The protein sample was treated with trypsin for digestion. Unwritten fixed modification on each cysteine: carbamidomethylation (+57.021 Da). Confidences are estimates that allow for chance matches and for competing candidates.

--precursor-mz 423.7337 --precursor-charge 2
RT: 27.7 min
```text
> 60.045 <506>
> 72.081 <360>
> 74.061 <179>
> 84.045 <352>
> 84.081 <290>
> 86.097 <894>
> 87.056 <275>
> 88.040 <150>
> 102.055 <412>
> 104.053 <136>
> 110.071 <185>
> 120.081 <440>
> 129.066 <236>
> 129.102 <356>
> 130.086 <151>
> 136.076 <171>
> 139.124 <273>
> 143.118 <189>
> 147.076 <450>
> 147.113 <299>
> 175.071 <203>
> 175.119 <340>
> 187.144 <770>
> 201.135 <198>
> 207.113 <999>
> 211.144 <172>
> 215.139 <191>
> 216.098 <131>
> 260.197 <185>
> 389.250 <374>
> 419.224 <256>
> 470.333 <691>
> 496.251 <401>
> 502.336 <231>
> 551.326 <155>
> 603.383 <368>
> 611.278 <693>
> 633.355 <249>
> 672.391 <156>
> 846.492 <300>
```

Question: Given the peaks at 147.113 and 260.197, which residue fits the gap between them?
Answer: The distance between the peaks is 113.084, which fits the residue mass of leucine or isoleucine (L/I), 113.084.

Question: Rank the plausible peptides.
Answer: SSSDPLIK [secure]

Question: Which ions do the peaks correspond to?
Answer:
ion	m/z
Imm-L/I	86.097
y4	470.333
a1	60.045
a2	147.076
y1-H2O	129.102
y1	147.113
Imm-K-NH3	84.081
b2	175.071
y2	260.197
y6	672.391
y1-NH3	130.086
Imm-D	88.040

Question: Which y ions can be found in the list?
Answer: y1, y2, y4 and y6.

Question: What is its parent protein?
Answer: Probable protein disulfide-isomerase ER-60 (P38658), residues 154 to 161 (shared; other genes: 1).

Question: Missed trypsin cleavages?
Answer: Missed cleavages: none.

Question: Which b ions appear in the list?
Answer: b2.